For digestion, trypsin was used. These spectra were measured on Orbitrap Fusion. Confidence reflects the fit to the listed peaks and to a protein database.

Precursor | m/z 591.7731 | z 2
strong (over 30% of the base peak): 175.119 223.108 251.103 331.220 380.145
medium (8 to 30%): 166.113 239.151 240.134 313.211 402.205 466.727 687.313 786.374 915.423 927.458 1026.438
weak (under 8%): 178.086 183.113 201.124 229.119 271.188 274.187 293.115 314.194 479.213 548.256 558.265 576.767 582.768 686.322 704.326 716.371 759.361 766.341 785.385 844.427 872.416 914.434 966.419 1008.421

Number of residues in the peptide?
The peptide has 9 residues.

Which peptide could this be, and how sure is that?
SYEVEEDRR
Match probability: 99%

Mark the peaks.
y1 175.119
y2 331.220
y5 704.326
y6²⁺ 402.205
y7²⁺ 466.727
y8²⁺ 548.256
b2 251.103
b3 380.145
b4 479.213
b8 1008.421
y2-H2O 313.211
y2-NH3 314.194
y4-NH3 558.265
y5-H2O 686.322
y6-H2O 785.385
y6-NH3 786.374
y7-H2O 914.434
y7-NH3 915.423
a2 223.108
prec-H2O²⁺ 582.768
int(EV-CO) 201.124
int(EV) 229.119
int(YE) 293.115